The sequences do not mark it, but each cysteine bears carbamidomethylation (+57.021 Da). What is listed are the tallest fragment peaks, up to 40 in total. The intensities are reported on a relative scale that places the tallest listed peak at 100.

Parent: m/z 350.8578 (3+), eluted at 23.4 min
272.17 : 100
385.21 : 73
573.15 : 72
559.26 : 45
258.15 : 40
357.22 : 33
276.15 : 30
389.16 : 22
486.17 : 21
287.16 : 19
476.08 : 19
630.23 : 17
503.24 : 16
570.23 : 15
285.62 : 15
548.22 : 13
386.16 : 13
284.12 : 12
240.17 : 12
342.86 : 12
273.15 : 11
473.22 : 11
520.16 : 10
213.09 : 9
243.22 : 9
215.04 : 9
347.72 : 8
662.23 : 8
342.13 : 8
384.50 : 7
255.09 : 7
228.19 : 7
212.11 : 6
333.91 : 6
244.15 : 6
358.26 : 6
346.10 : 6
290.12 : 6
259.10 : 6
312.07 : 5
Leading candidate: RDLYNIEK (98%)
Modified residues: none
Elemental formula: C46H75N13O15
Calculated monoisotopic mass: 1049.5506 Da
Mass error: +1.0 ppm
Explained intensity: 48%
Bond coverage: 5 of 7
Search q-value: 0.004
Source protein: Oligopeptide-binding protein AppA (appA, P42061)
Protein's organism: Bacillus subtilis
Measured neutral mass: 1049.552 Da
Stretches of unproven order: R1-D2, E7-K8
Labelled peaks:
b(2)	272.17
b(3)	385.21
y(2)-H2O	258.15
a(3)	357.22
y(2)	276.15
y(3)	389.16
y(4)	503.24
b(4)	548.22
b(3) iso1	386.16
b(5)	662.23
b(2)-NH3	255.09
y(5) 2+	333.91

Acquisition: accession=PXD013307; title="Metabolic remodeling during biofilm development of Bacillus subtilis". The sample derives from Bacillus subtilis subsp. subtilis NCIB 3610 = ATCC 6051 = DSM 10. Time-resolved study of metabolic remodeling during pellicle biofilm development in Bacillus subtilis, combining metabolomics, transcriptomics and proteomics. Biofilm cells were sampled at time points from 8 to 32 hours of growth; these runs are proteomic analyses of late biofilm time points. The sample: strain: NCIB 3610; material: pellicle biofilm cells; time: 28 h. enzyme=trypsin. Fragmentation type: HCD. Fragment masses are of low resolution, good to about 0.5 m/z.